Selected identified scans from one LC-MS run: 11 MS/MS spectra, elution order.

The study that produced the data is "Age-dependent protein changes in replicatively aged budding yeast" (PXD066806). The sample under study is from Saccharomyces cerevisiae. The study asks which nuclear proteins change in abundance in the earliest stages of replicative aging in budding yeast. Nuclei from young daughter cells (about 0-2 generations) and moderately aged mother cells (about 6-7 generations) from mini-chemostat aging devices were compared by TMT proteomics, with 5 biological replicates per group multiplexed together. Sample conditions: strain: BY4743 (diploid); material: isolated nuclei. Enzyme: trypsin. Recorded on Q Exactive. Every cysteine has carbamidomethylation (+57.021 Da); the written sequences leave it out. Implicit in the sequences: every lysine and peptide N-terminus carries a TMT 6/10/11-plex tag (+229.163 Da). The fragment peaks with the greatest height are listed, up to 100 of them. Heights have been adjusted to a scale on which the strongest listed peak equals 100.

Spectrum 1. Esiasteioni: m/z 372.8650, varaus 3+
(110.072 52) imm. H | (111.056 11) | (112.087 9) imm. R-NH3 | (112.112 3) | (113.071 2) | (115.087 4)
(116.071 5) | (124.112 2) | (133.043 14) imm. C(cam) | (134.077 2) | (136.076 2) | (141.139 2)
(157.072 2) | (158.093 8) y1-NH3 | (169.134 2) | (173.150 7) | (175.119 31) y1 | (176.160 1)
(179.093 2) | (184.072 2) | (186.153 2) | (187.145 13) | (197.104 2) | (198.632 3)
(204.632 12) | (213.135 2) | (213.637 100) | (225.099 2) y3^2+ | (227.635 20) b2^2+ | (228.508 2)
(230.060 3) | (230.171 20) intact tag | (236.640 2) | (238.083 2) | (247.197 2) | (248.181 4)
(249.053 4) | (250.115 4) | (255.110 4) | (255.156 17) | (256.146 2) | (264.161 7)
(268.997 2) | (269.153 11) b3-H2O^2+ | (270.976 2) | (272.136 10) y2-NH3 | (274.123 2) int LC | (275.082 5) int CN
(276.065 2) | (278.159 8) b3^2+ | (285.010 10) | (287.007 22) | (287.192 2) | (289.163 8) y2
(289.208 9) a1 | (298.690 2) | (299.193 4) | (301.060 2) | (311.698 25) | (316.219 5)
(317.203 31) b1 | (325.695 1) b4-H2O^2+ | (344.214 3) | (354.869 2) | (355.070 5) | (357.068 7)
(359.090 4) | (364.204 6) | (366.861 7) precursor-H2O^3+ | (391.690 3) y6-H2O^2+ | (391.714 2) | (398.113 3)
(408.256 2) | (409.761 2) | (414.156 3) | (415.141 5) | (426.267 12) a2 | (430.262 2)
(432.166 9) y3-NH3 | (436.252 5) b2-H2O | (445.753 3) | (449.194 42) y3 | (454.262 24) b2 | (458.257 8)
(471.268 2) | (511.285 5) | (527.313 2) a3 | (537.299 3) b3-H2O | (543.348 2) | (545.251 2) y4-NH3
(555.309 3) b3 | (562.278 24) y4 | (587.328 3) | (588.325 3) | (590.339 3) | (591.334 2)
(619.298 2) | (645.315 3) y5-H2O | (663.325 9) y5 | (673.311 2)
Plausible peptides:
* SHTLCNR [99%]

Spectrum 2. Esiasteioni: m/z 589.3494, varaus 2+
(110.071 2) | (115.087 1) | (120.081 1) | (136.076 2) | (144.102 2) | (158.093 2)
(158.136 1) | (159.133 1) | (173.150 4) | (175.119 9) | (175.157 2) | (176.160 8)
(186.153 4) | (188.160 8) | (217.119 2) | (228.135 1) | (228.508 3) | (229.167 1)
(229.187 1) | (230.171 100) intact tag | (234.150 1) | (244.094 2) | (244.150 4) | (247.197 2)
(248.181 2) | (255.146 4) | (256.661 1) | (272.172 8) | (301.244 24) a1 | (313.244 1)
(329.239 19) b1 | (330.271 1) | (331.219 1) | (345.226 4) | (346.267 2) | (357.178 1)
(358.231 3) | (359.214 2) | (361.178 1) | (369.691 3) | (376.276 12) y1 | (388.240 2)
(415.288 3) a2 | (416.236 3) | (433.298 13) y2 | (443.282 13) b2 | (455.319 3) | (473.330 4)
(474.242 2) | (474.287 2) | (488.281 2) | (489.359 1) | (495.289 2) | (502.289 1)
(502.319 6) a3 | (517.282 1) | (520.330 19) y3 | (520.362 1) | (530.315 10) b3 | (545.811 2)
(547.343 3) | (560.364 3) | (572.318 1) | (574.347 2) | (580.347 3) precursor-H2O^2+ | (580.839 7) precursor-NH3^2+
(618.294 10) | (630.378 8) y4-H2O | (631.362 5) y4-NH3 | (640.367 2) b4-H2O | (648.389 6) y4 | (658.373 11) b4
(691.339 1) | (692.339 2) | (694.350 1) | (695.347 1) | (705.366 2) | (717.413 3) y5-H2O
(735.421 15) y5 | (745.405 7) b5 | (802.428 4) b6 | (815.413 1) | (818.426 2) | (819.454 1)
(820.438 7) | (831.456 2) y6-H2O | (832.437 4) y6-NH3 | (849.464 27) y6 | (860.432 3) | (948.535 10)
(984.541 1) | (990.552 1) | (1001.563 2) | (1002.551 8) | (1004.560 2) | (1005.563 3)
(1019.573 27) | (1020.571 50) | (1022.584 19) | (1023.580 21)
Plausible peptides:
* VNSQSGK [99%]

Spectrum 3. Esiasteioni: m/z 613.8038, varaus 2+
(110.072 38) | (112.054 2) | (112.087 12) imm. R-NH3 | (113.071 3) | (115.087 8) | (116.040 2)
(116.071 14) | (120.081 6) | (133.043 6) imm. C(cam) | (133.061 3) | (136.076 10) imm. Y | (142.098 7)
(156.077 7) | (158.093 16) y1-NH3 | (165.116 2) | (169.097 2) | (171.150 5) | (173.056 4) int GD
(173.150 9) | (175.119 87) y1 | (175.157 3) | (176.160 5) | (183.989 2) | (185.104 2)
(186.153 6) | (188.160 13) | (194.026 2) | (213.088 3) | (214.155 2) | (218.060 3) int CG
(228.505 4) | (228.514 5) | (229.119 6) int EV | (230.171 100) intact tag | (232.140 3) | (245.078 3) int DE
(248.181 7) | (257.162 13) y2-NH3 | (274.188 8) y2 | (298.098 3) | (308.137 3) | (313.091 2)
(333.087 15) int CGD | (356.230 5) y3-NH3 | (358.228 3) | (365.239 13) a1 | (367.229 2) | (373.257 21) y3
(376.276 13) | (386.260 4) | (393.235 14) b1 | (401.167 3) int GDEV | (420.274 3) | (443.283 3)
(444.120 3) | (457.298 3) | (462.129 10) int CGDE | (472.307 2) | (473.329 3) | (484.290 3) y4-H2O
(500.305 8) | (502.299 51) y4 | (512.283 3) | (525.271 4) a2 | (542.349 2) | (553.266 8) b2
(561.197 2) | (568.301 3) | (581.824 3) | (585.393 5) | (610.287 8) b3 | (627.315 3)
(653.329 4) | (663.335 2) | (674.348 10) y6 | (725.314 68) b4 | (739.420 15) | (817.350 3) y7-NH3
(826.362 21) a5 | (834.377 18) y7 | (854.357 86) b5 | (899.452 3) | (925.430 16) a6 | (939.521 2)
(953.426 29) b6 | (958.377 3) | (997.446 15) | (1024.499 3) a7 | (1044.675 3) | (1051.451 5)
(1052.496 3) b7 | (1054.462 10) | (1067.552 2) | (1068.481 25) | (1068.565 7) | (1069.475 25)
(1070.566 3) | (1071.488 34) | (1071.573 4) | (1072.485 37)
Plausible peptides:
* YCGDEVVR [99%]

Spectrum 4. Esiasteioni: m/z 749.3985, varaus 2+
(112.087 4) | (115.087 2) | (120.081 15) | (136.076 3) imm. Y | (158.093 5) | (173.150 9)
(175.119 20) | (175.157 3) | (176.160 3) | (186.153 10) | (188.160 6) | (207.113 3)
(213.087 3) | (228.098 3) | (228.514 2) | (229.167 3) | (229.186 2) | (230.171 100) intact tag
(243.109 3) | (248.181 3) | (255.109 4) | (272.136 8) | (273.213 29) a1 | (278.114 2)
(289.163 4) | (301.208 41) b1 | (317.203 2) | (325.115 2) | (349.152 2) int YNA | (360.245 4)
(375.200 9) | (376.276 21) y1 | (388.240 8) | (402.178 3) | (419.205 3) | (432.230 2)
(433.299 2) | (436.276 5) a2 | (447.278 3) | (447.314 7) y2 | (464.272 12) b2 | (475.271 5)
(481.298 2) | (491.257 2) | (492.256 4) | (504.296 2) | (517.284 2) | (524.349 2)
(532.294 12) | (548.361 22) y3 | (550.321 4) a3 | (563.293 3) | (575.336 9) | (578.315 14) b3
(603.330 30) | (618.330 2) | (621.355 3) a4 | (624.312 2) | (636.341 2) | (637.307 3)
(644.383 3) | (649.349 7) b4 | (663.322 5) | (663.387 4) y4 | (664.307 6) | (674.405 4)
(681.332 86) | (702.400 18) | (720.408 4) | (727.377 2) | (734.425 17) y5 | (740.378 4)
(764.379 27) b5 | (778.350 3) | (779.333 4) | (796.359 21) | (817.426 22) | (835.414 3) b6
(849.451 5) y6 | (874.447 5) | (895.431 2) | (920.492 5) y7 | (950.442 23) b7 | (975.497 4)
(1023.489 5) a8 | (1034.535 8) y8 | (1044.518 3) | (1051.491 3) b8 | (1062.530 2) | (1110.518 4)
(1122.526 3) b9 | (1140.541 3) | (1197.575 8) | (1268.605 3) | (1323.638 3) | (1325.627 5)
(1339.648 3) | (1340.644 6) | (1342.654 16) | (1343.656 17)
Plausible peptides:
* AYNADADTAK [99%]

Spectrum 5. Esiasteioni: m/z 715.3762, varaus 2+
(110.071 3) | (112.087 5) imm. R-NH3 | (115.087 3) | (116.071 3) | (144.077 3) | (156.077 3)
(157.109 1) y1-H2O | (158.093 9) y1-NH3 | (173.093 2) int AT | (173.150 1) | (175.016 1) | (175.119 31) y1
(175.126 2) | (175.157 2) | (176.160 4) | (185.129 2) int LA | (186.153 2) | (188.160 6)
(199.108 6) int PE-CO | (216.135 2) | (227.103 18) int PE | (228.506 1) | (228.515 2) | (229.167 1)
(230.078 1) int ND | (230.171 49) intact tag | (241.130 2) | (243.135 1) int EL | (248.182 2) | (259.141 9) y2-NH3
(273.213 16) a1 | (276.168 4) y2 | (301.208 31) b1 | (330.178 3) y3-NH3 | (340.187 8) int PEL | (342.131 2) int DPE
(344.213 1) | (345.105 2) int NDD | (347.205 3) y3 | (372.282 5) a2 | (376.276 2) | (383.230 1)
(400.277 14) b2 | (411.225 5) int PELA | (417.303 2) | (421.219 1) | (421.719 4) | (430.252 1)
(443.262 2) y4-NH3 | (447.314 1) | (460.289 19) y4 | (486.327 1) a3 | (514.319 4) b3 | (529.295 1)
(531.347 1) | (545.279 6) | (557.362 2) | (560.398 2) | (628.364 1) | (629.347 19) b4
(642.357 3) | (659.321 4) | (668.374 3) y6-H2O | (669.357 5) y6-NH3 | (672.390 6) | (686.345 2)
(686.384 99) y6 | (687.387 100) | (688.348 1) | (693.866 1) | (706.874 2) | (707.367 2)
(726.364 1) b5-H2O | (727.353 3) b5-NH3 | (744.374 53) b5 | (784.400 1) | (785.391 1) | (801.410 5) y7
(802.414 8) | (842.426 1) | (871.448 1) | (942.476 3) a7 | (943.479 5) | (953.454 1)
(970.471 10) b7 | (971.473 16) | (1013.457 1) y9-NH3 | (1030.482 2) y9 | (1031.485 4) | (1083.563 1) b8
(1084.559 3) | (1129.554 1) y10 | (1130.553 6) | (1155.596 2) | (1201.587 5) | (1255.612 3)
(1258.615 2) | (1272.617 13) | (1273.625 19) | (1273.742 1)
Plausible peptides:
* AVNDDPELATR [99%]

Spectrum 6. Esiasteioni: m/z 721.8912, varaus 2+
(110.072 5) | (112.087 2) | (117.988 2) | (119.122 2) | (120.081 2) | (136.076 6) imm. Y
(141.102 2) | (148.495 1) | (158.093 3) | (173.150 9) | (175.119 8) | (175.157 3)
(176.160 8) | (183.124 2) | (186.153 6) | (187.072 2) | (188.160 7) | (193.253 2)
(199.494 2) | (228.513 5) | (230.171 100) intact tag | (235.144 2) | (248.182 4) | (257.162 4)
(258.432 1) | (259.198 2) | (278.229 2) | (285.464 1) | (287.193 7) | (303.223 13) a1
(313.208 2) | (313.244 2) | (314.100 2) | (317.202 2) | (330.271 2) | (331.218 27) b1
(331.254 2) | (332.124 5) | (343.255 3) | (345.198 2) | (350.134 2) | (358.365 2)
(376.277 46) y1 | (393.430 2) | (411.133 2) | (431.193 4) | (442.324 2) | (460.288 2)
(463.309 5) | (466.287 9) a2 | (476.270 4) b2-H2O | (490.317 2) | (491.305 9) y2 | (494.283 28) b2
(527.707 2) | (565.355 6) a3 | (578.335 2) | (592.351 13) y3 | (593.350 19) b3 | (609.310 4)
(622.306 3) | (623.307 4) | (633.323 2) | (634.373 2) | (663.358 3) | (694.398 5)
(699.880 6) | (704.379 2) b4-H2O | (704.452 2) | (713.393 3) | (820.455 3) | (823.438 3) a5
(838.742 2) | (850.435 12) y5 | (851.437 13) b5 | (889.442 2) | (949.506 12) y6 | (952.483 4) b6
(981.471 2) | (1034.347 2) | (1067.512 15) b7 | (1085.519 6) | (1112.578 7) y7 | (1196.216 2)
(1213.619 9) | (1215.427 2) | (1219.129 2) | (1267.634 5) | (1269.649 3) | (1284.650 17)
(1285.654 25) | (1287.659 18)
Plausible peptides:
* TYVEETDK [99%]

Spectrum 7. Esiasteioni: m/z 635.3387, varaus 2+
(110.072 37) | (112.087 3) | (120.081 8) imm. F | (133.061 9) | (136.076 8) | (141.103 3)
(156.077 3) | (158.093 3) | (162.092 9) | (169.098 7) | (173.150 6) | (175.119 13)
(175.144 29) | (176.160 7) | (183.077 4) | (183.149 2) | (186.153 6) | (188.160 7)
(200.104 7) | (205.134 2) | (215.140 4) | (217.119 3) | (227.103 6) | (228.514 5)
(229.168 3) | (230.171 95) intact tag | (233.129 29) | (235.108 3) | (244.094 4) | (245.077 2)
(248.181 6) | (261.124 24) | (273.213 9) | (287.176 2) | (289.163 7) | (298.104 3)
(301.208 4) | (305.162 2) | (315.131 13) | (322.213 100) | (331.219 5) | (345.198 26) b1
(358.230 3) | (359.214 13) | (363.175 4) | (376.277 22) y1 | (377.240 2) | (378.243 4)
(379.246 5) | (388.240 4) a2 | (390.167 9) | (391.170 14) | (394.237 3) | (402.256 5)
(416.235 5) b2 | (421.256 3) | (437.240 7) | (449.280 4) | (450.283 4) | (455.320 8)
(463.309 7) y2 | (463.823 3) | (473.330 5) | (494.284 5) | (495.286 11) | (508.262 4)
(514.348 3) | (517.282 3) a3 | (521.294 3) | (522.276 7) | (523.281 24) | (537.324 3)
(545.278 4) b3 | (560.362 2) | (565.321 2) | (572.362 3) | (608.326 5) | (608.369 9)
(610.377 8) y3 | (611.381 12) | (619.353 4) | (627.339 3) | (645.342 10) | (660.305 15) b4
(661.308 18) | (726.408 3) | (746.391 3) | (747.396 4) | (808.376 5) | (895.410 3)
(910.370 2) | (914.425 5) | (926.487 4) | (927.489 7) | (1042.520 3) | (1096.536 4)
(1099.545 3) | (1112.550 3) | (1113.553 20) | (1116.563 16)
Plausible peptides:
* DAEDFSK [90%]

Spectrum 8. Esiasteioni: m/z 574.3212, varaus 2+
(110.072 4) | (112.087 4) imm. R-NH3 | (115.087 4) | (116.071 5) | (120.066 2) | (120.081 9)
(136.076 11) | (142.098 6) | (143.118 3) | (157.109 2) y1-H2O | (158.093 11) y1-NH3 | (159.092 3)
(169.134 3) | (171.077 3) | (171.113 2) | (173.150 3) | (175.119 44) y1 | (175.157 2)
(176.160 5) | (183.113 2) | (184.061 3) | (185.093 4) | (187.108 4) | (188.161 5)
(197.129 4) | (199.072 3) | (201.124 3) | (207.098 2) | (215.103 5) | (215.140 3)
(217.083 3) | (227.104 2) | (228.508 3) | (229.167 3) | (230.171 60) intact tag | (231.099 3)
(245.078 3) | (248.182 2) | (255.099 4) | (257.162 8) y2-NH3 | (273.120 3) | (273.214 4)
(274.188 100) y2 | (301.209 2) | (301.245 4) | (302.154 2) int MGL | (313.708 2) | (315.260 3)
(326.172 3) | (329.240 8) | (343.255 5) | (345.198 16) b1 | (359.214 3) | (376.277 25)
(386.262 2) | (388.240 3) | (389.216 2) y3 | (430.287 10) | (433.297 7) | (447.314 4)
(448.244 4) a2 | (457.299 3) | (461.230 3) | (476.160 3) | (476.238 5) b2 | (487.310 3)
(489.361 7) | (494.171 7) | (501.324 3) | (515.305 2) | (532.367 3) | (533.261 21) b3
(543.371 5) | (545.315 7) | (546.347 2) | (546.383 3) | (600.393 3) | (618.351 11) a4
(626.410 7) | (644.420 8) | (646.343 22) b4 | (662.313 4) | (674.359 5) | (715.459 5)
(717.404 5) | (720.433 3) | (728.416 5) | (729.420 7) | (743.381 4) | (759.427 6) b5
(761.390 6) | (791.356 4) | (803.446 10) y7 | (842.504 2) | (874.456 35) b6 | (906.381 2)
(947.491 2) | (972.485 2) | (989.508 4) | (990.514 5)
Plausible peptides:
* DMGLLDVR [99%]

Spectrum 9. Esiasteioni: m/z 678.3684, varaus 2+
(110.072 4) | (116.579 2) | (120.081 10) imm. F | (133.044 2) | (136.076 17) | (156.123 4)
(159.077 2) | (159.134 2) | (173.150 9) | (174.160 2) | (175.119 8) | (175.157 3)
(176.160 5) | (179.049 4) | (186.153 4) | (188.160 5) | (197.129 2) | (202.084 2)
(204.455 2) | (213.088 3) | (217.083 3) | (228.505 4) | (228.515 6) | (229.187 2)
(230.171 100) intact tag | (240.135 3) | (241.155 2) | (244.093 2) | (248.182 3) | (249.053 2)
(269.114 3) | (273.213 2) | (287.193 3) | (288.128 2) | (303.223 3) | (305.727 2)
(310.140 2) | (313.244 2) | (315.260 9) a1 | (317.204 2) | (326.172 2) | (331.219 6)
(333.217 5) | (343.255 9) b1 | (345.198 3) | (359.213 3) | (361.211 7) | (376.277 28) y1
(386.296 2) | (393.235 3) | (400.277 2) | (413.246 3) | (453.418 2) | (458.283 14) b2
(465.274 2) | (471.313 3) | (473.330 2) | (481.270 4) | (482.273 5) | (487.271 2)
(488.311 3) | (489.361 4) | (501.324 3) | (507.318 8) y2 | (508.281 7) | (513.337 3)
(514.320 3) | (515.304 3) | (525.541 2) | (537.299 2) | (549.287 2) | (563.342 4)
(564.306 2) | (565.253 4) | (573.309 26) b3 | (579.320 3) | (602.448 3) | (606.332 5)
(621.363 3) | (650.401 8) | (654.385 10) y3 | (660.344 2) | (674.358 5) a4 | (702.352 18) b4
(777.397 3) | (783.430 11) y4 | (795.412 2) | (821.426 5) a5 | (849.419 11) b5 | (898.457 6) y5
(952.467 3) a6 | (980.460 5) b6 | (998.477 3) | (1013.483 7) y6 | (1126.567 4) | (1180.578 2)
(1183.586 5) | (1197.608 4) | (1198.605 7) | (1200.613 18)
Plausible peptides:
* LDDEFMK [99%]

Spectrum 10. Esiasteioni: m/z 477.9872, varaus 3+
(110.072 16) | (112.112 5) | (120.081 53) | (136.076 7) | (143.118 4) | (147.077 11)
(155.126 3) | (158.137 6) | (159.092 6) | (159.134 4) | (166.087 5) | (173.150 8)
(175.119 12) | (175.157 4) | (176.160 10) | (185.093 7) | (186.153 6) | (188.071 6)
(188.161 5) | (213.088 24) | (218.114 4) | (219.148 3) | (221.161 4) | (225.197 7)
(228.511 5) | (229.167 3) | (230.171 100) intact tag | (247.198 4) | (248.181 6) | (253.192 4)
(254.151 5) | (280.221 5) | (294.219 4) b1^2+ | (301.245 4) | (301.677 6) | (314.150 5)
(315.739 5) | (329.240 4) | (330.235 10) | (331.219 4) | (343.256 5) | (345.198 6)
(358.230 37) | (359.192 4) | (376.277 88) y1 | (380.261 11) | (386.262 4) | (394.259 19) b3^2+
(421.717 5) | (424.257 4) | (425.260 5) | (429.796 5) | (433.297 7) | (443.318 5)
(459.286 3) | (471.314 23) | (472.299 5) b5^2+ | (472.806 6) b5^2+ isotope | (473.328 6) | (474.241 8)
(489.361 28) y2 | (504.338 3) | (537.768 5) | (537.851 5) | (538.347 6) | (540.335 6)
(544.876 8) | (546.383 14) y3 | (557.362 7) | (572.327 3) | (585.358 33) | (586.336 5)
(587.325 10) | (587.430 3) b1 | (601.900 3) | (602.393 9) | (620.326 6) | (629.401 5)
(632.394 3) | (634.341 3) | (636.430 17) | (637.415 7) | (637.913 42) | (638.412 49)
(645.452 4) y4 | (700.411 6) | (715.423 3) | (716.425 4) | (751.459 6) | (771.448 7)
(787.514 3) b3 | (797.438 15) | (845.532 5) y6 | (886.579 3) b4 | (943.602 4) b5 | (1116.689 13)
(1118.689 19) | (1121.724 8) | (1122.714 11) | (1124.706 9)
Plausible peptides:
* KAEVGLK [95%]

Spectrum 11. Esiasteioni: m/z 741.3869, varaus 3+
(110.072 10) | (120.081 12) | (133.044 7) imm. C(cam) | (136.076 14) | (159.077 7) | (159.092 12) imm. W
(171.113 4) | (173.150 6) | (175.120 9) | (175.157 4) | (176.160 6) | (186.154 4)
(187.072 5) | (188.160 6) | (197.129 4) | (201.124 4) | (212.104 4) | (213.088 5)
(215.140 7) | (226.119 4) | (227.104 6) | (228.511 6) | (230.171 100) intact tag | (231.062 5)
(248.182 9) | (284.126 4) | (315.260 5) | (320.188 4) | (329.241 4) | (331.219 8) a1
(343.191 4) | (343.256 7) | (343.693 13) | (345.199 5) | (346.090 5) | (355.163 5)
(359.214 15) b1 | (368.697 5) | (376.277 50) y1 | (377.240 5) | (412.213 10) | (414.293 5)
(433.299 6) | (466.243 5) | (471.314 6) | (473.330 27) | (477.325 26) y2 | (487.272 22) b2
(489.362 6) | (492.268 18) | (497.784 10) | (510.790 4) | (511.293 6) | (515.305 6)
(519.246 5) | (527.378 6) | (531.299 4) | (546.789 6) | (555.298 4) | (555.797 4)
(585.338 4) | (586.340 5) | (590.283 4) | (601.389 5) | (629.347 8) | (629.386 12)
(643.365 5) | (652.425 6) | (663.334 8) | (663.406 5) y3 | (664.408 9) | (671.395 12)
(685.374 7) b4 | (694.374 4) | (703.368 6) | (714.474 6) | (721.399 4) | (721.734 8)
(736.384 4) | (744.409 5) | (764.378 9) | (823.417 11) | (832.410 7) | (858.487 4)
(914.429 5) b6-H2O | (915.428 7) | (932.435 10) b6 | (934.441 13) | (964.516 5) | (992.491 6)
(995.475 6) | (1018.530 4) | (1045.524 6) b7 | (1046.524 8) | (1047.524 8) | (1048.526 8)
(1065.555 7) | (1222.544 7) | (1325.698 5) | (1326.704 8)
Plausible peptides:
* EQPTCSLITGENWTK [99%]